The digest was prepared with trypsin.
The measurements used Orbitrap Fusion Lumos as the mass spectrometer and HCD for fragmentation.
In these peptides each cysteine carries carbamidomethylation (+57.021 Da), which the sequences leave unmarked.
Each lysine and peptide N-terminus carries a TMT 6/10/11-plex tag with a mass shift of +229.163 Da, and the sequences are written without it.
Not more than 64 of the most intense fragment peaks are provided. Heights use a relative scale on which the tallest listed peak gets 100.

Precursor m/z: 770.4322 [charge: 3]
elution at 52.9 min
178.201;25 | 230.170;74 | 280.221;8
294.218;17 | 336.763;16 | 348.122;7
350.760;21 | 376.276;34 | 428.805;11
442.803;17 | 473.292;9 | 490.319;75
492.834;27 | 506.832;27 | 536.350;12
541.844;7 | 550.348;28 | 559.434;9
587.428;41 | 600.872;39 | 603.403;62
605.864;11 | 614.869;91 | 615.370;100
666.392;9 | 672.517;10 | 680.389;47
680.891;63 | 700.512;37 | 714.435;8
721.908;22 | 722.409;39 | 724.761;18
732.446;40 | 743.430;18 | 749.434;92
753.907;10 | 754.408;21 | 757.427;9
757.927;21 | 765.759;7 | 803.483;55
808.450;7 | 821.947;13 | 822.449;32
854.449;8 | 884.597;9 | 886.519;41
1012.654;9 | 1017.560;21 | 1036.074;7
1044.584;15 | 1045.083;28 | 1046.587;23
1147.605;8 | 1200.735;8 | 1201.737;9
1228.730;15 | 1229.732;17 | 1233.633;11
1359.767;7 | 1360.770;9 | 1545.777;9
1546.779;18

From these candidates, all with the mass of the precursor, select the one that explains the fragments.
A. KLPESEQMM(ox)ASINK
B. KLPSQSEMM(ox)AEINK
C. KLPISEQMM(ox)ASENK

B fits best.

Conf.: 98%
What each peak is: 615.370 [b7 2+ iso1]; 614.869 [b7 2+]; 490.319 [y2]; 230.170 [cleaved tag]; 680.891 [b8 2+ iso1]; 603.403 [y3]; 803.483 [y5]; 680.389 [b8 2+]; 587.428 [b1]; 886.519 [y6-CH4SO]; 732.446 [y4]; 700.512 [b2]; 376.276 [y1]; 550.348 [b6 2+]; 506.832 [b5 2+]; 350.760 [b2 2+]; 1017.560 [y7-CH4SO]; 1229.732 [b7 iso1]; 294.218 [b1 2+]; 442.803 [b4 2+]; 1228.730 [b7]; 605.864 [b7-H2O 2+]; 1233.633 [y9-CH4SO]; 753.907 [b9 2+]; 672.517 [a2]; 1012.654 [b5]; 1360.770 [b8 iso1]; 884.597 [b4]; 559.434 [a1]; 1545.777 [y12-CH4SO]; 1201.737 [a7 iso1]; 473.292 [y2-NH3]; 1200.735 [a7]; 714.435 [y4-H2O]; 348.122 [int. SEM]; 1359.767 [b8]